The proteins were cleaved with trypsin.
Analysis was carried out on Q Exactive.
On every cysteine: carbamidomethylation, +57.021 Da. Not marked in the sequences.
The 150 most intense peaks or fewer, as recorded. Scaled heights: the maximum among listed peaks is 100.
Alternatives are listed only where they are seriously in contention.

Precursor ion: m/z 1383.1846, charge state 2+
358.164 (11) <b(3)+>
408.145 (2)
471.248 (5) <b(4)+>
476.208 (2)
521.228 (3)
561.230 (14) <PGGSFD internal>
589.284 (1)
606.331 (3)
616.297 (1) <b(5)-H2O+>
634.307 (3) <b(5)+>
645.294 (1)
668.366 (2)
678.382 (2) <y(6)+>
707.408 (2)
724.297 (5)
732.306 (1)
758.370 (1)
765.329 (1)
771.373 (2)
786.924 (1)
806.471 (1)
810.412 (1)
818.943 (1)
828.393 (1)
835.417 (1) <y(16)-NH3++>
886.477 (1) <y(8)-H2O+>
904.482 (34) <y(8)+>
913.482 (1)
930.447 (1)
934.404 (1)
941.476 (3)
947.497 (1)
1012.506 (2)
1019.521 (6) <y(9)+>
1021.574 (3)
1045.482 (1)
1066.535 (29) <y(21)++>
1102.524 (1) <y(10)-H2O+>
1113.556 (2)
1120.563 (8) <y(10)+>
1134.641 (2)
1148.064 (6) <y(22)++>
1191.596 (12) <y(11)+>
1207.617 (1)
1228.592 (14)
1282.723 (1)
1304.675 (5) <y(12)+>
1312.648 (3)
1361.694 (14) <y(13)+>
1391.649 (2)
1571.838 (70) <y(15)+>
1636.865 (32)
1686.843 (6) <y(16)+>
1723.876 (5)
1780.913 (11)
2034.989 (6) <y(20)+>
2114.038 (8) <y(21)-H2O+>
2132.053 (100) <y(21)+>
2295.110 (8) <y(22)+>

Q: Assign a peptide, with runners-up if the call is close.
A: EDLLYPGGSFDPLGLATDPEAFAELK
ID confidence: 99%

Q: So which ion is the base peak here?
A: At m/z 2132.053 the ion is y(21)+, which denotes the last 21 residues (PGGSFDPLGLATDPEAFAELK), charge 1+.

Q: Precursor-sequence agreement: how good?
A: The calculated m/z is 1383.1814, so the error is +2.3 ppm.

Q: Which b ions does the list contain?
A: b3, b4 and b5.